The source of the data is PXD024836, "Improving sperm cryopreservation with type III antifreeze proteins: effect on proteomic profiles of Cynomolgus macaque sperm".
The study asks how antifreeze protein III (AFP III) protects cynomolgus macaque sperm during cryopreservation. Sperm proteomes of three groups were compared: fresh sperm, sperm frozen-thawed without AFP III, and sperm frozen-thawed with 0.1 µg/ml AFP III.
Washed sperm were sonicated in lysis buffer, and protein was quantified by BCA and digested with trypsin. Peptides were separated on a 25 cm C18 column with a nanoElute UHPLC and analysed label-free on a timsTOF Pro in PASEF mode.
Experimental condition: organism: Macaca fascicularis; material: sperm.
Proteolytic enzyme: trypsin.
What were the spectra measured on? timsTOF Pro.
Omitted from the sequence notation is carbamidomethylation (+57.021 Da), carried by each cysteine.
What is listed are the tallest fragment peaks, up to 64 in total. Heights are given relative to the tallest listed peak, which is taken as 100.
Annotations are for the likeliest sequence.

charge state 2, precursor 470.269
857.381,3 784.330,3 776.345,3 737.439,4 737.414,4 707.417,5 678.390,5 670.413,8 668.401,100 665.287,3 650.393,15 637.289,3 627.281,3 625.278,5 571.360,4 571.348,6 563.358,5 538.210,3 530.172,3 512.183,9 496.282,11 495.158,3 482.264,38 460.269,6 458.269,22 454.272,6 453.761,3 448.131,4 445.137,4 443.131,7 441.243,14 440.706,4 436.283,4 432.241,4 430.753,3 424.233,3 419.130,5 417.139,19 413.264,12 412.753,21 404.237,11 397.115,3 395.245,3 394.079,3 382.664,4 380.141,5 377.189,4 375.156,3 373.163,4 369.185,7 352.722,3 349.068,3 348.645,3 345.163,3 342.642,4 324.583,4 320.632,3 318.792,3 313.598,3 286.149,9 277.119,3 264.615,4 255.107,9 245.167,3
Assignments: 458.269 -> y4 | 571.360 -> y5 +L | 668.401 -> y6 +P | 412.753 -> y7++ +R | 369.185 -> b3 +DRP | 482.264 -> b4 +L | 678.390 -> b6 +PV | 441.243 -> y4-NH3 | 650.393 -> y6-H2O | 404.237 -> y7-NH3++ | 255.107 -> b2-NH3 | 454.272 -> a4
Possible identities:
1. DRPLPVSR	firm
PTMs: none | Formula: C40H70N14O12 | Explained intensity: 51% | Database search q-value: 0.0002 | Measured neutral mass: 938.523 Da